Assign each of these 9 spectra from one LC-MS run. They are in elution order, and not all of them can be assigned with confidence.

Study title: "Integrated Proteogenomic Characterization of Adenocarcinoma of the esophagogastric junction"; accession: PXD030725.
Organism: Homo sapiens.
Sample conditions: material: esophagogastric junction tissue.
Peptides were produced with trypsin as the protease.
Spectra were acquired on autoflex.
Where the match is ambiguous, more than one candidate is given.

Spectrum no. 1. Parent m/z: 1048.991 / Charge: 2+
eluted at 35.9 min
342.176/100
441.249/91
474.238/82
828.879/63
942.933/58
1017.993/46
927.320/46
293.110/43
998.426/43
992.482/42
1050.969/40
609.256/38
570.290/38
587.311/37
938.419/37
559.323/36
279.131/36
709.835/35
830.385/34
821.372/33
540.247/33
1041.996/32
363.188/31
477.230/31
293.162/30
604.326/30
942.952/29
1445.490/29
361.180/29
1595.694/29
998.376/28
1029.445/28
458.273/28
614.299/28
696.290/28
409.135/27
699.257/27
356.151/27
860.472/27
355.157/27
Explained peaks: no assignments
Interpretation: unknown

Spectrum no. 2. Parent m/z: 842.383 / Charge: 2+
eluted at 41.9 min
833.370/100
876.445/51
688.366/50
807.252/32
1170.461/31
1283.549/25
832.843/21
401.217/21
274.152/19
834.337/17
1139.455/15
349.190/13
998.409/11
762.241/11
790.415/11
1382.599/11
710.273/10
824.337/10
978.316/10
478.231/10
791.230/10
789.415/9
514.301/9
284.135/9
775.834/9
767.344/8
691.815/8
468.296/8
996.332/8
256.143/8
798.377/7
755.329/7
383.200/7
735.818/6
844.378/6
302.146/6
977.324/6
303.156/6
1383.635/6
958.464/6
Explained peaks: 349.190 = y3 +SSR, 755.329 = y7, 998.409 = y9 +EN, 1170.461 = y11 +GD, 1283.549 = y12 +I, 1382.599 = y13 +V, 691.815 = y13++, 302.146 = b2 +W(ox)V, 401.217 = b3 +V, 514.301 = b4 +I, 284.135 = b2-H2O, 274.152 = a2, 833.370 = precursor-H2O++
Interpretation: W(ox)VVIGDENYGEGSSR
How sure: low
Other candidates: none

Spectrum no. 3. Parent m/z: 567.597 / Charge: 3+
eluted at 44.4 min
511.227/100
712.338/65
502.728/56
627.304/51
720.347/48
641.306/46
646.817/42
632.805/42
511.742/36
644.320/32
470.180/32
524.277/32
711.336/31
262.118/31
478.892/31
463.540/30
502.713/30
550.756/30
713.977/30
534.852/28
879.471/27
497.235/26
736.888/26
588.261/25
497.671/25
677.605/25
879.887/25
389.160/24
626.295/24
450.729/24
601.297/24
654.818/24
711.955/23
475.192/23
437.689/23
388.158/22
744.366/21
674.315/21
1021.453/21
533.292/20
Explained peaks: 720.347 = y13++, 262.118 = b2 +FN, 1021.453 = b10, 511.227 = b10++, 641.306 = b12++ +IF, 626.295 = y10-NH3++, 711.336 = y13-H2O++, 502.713 = b10-NH3++
Interpretation: FNGGGHINHSIFWTN
How sure: low
Other candidates: none

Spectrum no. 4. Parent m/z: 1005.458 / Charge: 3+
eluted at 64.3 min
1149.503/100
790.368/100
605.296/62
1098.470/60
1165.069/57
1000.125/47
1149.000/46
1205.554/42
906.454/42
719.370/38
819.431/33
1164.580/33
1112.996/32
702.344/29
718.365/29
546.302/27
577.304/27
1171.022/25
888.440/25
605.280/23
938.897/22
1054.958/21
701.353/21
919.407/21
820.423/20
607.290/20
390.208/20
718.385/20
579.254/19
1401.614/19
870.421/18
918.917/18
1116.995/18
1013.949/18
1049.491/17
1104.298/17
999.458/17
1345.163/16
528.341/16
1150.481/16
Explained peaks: 390.208 = y3 +SQR, 546.302 = y5 +GV, 790.368 = y7 +DE, 919.407 = y8 +E, 1054.958 = y19++, 1098.470 = y20++ +S, 1149.000 = y21++ +T, 1205.554 = y22++ +L, 1401.614 = y25++ +DNY, 605.296 = b5, 718.385 = b6 +L, 819.431 = b7 +T, 906.454 = b8 +S, 701.353 = b6-NH3, 888.440 = b8-H2O, 999.458 = precursor-H2O+++, 1149.503 = y21++ M+1
Interpretation: VLDNYLTSPLPEEVDETSAEDEGVSQR with a sodium ion in place of a proton (+21.982 Da); the site is not settled
How sure: low
Other candidates: none

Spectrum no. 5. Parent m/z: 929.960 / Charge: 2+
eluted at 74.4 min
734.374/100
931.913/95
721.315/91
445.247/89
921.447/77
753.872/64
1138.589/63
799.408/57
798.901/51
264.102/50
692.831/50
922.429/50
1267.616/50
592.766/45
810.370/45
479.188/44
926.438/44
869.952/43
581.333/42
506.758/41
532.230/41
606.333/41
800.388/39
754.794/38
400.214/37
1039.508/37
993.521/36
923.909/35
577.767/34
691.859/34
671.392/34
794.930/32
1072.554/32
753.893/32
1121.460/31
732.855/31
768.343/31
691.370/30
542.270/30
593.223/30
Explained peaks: 264.102 = y2 +MN, 479.188 = y5 +SGA, 721.315 = y7 +EL, 926.438 = b9, 1039.508 = b10 +L, 1138.589 = b11 +V, 1267.616 = b12 +E, 734.374 = b14++ +LS, 753.893 = b15-H2O++, 921.447 = precursor-NH3++
Interpretation: FEALAAHDALVELSGAMN
How sure: moderate
Other candidates: none

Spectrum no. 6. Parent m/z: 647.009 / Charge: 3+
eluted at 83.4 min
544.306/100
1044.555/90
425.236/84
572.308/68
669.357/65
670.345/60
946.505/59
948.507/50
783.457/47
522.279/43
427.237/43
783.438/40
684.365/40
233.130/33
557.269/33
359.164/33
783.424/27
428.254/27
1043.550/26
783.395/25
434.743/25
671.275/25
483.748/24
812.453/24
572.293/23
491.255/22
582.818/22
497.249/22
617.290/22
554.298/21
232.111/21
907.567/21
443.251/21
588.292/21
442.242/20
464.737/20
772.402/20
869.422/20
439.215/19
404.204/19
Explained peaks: 442.242 = y4, 557.269 = y5 +D, 670.345 = y6 +I, 783.438 = y7 +L, 946.505 = y8 +Y, 1043.550 = y9 +P, 522.279 = y9++, 684.365 = y12++ +PNL, 425.236 = b4, 572.308 = b5 +F, 669.357 = b6 +P, 783.395 = b7 +N, 554.298 = b5-H2O
Interpretation: (+26)-LGLDFPNLPYLIDGTHK
How sure: high
Other candidates: none
Calculated mass: 1938.0251 Da
Intensity explained: 41%
Taxon: Homo sapiens

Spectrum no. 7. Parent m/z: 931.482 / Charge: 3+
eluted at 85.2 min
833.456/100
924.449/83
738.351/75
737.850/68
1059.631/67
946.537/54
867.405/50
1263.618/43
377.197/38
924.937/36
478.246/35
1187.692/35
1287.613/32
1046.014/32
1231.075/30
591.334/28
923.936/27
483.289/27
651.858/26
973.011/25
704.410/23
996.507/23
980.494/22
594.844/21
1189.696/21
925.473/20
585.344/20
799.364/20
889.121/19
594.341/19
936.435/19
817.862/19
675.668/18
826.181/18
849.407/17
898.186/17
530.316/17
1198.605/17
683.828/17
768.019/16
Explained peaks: 377.197 = y3 +TEK, 478.246 = y4 +T, 591.334 = y5 +I, 704.410 = y6 +I, 833.456 = y7 +E, 946.537 = y8 +L, 1059.631 = y9 +L, 530.316 = y9++, 1187.692 = y10 +Q, 594.341 = y10++, 973.011 = y16++, 737.850 = b12++, 867.405 = b14++ +MQ, 923.936 = b15++ +L, 980.494 = b16++ +L, 585.344 = y10-H2O++, 925.473 = precursor-H2O+++, 799.364 = internal PVDK(succ)MQ, 594.844 = y10++ M+1, 738.351 = b12++ M+1
Interpretation: VIGMHYFSPVDK(succ)MQLLEIITTEK
How sure: very low
Other candidates: none

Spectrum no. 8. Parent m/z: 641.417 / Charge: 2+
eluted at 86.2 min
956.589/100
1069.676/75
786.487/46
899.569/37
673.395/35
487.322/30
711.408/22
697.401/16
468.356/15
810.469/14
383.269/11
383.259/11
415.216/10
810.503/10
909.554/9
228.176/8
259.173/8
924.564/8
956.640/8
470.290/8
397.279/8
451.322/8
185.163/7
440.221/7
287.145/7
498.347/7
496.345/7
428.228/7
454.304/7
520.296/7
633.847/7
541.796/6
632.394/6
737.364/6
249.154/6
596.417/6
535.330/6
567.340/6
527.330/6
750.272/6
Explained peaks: 487.322 = y4, 673.395 = y5 +W, 786.487 = y6 +L, 899.569 = y7 +L, 956.589 = y8 +G, 1069.676 = y9 +L, 383.269 = b4, 496.345 = b5 +L, 470.290 = y4-NH3, 185.163 = a2, 468.356 = a5, 397.279 = internal LGLL, 428.228 = internal LWQ
Interpretation: LVLGLLWQVIK
How sure: very high
Other candidates: none
Calculated mass: 1280.8220 Da
Intensity explained: 63%
Taxon: Homo sapiens

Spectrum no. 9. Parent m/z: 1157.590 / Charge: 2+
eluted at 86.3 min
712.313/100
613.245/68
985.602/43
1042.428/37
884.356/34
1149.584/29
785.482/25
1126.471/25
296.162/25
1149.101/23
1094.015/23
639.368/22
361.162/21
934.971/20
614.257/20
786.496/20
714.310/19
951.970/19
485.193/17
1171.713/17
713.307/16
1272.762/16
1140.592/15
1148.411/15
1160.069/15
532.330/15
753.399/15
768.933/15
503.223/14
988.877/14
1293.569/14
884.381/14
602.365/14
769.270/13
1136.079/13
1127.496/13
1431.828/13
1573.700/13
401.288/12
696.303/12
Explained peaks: 401.288 = y3 +LLR, 785.482 = y7, 985.602 = y9 +TV, 1171.713 = y11 +SV, 1272.762 = y12 +T, 613.245 = b5, 712.313 = b6 +V, 884.356 = b8 +GD, 1042.428 = b10 +GT, 1126.471 = b11-NH3, 1149.101 = precursor-NH3++
Interpretation: (+26)-VQDDEVGDGTTSVTVLAAELLR
How sure: low
Other candidates: none